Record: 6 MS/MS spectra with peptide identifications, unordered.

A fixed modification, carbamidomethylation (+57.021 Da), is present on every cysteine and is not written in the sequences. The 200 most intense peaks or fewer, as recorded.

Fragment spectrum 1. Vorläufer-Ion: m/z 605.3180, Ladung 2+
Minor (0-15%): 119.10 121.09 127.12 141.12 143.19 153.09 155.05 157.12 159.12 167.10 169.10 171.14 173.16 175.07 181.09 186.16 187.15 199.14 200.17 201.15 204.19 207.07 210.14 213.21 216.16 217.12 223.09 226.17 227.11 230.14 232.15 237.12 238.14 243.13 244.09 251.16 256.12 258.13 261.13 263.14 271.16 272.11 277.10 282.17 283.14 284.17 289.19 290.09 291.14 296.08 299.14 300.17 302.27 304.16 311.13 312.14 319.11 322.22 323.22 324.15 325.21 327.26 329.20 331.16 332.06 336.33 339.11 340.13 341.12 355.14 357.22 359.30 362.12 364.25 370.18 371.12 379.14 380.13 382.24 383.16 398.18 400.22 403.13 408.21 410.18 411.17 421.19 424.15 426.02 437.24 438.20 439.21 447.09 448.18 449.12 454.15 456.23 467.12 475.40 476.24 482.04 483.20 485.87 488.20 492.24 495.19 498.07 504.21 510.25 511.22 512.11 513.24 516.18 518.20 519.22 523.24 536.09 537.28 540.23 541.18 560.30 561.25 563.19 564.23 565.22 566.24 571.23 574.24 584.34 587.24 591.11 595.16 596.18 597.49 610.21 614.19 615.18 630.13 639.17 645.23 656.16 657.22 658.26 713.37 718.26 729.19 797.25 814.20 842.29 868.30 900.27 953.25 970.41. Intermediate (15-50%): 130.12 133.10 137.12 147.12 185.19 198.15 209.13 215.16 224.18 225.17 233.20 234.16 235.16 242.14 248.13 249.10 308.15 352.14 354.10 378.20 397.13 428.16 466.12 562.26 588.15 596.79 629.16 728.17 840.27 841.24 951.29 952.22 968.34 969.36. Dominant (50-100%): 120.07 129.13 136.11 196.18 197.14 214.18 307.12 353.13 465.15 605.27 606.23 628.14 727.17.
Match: QIQIVYSACK
Confidence in the match: 99%
Alternative assignments: -
Precursor mass error: -0.7 ppm
Bond coverage: 8 of 9
Observed mass: 1208.621 Da
Peak labels: 129.13 = y(1)-H2O; 136.11 = imm. Y; 147.12 = y(1); 214.18 = a(2); 224.18 = b(2)-H2O; 242.14 = b(2); 307.12 = y(2); 352.14 = b(3)-H2O; 353.13 = b(3)-NH3; 354.10 = b(3)-NH3 isotope; 370.18 = b(3); 378.20 = y(3); 465.15 = y(4); 483.20 = b(4); 596.18 = precursor-H2O^2+; 610.21 = y(5)-H2O; 628.14 = y(5); 629.16 = y(5) isotope; 727.17 = y(6); 840.27 = y(7); 968.34 = y(8)

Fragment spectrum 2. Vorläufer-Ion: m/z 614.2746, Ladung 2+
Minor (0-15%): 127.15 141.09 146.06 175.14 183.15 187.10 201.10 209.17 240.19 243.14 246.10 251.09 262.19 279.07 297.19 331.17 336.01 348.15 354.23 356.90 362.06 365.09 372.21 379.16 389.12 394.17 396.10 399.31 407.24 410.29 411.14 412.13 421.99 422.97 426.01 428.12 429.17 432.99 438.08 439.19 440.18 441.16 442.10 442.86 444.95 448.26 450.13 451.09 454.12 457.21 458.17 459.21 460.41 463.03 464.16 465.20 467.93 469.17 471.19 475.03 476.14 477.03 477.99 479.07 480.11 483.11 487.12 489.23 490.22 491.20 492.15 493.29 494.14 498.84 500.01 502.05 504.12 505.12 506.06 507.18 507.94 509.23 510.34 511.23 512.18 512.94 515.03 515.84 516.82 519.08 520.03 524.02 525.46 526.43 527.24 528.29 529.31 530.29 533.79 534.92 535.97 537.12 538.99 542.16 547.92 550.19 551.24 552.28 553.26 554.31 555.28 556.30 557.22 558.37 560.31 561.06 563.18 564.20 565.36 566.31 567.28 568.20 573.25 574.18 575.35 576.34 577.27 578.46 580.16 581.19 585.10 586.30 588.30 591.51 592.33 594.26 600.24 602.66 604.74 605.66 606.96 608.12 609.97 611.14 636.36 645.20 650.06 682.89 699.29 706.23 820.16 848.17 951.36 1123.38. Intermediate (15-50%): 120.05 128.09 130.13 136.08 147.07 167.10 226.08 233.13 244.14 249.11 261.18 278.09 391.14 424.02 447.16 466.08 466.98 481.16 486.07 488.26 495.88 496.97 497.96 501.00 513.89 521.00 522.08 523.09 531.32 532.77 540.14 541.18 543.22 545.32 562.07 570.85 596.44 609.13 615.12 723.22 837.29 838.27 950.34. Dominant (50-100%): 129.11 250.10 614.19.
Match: NYINNSCTNK
Confidence in the match: 99%
Alternative assignments: -
Precursor mass error: -0.3 ppm
Bond coverage: 7 of 9
Observed mass: 1226.535 Da
Peak labels: 129.11 = y(1)-H2O; 136.08 = imm. Y; 147.07 = y(1); 250.10 = a(2); 261.18 = y(2); 278.09 = b(2); 362.06 = y(3) or y(6)^2+; 391.14 = b(3); 505.12 = b(4) or y(4)-NH3; 609.13 = y(5); 706.23 = b(6); 723.22 = y(6); 837.29 = y(7); 838.27 = y(7) isotope; 950.34 = y(8); 951.36 = y(8) isotope

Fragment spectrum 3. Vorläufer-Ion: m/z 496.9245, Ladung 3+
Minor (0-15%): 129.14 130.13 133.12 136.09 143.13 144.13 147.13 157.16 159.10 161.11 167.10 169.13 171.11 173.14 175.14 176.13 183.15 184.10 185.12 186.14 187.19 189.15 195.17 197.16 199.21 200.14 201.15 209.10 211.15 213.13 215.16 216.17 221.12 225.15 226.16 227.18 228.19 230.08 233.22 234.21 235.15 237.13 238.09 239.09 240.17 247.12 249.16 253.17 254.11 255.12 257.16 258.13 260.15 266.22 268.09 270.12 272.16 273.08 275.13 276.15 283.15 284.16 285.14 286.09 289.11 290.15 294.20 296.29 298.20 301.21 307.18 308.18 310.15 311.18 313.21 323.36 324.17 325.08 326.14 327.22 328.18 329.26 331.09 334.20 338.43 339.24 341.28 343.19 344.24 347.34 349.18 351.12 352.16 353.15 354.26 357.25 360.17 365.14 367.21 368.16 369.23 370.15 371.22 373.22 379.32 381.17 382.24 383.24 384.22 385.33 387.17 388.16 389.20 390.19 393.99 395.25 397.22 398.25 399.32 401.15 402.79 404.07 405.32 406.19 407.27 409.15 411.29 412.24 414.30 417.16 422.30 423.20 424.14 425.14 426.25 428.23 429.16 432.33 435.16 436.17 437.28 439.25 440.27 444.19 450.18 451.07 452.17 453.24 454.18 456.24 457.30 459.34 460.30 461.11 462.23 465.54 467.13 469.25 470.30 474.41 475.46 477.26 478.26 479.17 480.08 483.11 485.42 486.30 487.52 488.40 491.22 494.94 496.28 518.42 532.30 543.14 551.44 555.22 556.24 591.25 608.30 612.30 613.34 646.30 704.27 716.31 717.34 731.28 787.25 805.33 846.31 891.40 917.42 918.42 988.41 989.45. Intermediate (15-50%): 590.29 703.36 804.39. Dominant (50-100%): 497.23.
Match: CNILAITGNKNDR
Confidence in the match: 99%
Alternative assignments: -
Precursor mass error: +0.1 ppm
Bond coverage: 10 of 12
Observed mass: 1487.752 Da
Peak labels: 133.12 = a(1); 175.14 = y(1); 275.13 = b(2); 290.15 = y(2); 360.17 = a(3); 388.16 = b(3); 402.79 = y(7)^2+; 404.07 = y(3); 459.34 = y(8)^2+; 479.17 = b(9)^2+; 532.30 = y(4); 551.44 = y(10)^2+; 555.22 = b(5)-NH3; 646.30 = y(5); 703.36 = y(6); 704.27 = y(6) isotope; 804.39 = y(7); 805.33 = y(7) isotope; 917.42 = y(8); 918.42 = y(8) isotope

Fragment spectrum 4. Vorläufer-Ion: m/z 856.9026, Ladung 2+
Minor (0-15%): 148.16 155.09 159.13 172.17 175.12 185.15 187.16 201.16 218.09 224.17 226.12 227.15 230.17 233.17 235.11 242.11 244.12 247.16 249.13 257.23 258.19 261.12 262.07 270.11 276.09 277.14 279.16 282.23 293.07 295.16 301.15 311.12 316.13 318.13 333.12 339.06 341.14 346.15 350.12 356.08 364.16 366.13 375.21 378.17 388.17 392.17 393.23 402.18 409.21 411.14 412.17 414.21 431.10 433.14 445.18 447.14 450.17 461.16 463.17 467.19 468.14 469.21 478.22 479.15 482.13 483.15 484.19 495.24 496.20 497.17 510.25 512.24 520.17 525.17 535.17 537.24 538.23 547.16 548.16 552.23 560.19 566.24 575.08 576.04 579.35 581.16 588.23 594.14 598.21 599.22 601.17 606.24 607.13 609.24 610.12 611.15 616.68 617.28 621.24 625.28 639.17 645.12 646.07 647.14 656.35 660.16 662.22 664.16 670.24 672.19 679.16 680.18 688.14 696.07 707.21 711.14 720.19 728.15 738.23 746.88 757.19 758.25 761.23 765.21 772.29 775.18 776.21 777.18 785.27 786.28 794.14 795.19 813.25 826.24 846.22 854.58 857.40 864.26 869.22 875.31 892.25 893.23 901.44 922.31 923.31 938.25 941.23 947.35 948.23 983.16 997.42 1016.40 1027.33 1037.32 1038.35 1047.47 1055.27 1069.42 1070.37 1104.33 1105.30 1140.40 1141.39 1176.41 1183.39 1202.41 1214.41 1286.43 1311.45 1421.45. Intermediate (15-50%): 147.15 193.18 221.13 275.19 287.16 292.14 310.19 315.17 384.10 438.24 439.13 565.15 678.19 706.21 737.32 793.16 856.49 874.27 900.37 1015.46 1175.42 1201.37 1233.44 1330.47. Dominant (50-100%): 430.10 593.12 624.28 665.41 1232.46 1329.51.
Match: YGYPGCDYISVYKK
Confidence in the match: 99%
Alternative assignments: -
Precursor mass error: -0.6 ppm
Bond coverage: 12 of 13
Observed mass: 1711.791 Da
Peak labels: 147.15 = y(1); 193.18 = a(2); 221.13 = b(2); 257.23 = y(2)-H2O; 275.19 = y(2); 356.08 = a(3); 366.13 = b(3)-H2O; 384.10 = b(3); 438.24 = y(3); 463.17 = b(4)-H2O; 537.24 = y(4); 588.23 = y(9)^2+; 616.68 = y(10)^2+; 624.28 = y(5); 625.28 = y(5) isotope; 665.41 = y(11)^2+; 737.32 = y(6); 738.23 = y(6) isotope; 795.19 = b(7)-H2O; 813.25 = b(7); 900.37 = y(7); 901.44 = y(7) isotope; 1015.46 = y(8); 1016.40 = y(8) isotope; 1175.42 = y(9); 1232.46 = y(10); 1233.44 = y(10) isotope; 1329.51 = y(11); 1330.47 = y(11) isotope

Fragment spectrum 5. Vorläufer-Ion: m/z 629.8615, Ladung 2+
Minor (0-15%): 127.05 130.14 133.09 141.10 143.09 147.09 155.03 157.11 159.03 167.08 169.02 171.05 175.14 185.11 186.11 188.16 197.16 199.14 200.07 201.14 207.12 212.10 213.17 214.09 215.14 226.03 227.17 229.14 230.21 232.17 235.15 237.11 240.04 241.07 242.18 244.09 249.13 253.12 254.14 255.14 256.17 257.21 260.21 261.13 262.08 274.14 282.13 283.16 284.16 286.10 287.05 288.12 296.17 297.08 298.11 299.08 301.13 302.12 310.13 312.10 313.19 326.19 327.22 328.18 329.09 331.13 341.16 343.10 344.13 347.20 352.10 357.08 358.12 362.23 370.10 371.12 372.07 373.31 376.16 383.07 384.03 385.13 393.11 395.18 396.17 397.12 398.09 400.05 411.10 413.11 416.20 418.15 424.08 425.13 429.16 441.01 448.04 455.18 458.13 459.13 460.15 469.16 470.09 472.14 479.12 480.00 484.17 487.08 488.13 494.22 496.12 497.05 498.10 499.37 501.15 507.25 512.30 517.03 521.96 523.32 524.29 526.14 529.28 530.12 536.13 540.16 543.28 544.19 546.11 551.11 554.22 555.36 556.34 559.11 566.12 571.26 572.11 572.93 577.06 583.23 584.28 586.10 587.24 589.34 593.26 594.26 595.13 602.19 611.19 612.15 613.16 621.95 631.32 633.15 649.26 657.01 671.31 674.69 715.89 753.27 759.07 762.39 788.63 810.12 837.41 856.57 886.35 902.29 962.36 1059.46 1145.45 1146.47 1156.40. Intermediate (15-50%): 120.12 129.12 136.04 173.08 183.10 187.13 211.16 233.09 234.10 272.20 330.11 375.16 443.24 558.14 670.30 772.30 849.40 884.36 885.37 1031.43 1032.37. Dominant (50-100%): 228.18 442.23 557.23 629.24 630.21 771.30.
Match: LNFLTLN[Deamidated]GIPR
Confidence in the match: 99%
Alternative assignments: -
Precursor mass error: +0.3 ppm
Bond coverage: 9 of 10
Observed mass: 1257.708 Da
Peak labels: 120.12 = imm. F; 175.14 = y(1); 200.07 = a(2); 211.16 = b(2)-NH3; 228.18 = b(2); 255.14 = y(2)-NH3; 272.20 = y(2); 357.08 = b(3)-H2O; 375.16 = b(3); 376.16 = b(3) isotope; 385.13 = y(3); 442.23 = y(4); 443.24 = y(4) isotope; 540.16 = y(5)-NH3; 557.23 = y(5); 558.14 = y(5) isotope; 571.26 = b(5)-H2O; 589.34 = b(5); 670.30 = y(6); 671.31 = y(6) isotope; 771.30 = y(7); 772.30 = y(7) isotope; 884.36 = y(8); 885.37 = y(8) isotope; 1031.43 = y(9); 1032.37 = y(9) isotope

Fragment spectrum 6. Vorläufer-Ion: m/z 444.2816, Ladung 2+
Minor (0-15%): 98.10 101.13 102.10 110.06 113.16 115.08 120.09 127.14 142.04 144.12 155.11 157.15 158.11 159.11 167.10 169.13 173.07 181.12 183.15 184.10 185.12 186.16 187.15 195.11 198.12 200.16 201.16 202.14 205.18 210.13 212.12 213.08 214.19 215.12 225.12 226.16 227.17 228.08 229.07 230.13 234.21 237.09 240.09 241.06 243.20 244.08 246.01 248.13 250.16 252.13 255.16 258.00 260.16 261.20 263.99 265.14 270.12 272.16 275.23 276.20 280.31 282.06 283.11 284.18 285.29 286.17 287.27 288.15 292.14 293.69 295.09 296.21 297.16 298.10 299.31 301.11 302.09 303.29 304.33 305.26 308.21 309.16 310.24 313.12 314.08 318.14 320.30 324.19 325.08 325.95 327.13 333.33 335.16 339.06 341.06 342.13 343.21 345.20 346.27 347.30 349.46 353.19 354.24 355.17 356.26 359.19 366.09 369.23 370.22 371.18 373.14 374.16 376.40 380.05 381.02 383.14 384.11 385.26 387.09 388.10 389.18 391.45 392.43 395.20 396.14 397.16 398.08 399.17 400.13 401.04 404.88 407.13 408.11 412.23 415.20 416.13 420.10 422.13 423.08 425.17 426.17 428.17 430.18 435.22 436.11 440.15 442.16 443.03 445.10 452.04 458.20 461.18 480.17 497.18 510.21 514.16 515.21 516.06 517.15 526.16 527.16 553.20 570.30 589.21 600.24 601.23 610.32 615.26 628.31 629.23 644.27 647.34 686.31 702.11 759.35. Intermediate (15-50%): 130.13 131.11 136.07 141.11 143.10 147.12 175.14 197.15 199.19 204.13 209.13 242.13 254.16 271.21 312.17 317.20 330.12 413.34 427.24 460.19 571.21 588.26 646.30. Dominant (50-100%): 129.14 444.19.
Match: KGLN[Deamidated]TILK
Confidence in the match: 98%
Alternative assignments: -
Precursor mass error: -0.1 ppm
Bond coverage: 5 of 7
Observed mass: 886.549 Da
Peak labels: 101.13 = a(1); 129.14 = y(1)-H2O; 147.12 = y(1); 169.13 = b(2)-NH3; 260.16 = y(2); 271.21 = a(3); 299.31 = b(3); 515.21 = b(5); 628.31 = b(6); 759.35 = y(7)

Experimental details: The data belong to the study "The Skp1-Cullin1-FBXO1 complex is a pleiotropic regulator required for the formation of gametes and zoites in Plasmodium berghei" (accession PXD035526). The sample was sourced from Plasmodium berghei anka. Fragment m/z values are accurate only to about 0.5.